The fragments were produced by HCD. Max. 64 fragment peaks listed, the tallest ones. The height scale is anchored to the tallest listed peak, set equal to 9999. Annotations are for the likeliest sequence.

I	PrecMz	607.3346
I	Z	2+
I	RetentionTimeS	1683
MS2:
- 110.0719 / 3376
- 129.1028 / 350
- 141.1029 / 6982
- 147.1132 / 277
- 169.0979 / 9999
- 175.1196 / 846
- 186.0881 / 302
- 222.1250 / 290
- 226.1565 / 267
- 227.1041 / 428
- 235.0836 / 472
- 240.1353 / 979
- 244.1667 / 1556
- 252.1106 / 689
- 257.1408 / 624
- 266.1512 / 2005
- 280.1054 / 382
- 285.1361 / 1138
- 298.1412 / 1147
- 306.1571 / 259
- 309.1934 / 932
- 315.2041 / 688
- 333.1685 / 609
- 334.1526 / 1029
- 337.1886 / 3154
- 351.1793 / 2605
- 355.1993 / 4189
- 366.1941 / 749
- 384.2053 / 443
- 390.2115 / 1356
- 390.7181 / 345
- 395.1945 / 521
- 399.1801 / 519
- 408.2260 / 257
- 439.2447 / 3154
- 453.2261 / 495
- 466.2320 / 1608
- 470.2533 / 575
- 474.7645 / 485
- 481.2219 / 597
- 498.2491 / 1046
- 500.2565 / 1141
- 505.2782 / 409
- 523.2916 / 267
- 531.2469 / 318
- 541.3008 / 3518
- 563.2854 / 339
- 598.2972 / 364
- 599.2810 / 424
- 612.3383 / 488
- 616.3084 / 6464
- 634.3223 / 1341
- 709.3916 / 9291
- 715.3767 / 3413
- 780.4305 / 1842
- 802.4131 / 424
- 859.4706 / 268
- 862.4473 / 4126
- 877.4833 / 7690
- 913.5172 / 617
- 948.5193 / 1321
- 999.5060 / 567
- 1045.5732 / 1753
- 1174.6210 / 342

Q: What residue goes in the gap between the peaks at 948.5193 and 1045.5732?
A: Gap: 97.0539 | Match: proline (P) | Residue mass: 97.0528

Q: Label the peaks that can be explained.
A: 129.1028 y1-H2O; 141.1029 a2; 147.1132 y1; 169.0979 b2; 226.1565 y2-H2O; 227.1041 int(PE); 240.1353 int(APA); 244.1667 y2; 266.1512 b3; 298.1412 int(APE); 309.1934 a4; 315.2041 y3; 337.1886 b4; 355.1993 y7^2; 390.7181 y8^2; 395.1945 int(PAPE); 439.2447 y9^2; 466.2320 int(PAPEA); 474.7645 y10^2; 505.2782 b6; 523.2916 y11^2; 541.3008 y5; 563.2854 int(PAPAPE); 612.3383 y6; 709.3916 y7; 780.4305 y8; 859.4706 y9-H2O; 877.4833 y9; 948.5193 y10; 1045.5732 y11

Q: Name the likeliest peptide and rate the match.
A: PAPAPAPAPEAPK
Confidence: 0.99

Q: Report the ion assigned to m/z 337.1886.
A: The signal at m/z 337.1886 is annotated b4: the first 4 residues (PAPA), charge 1+.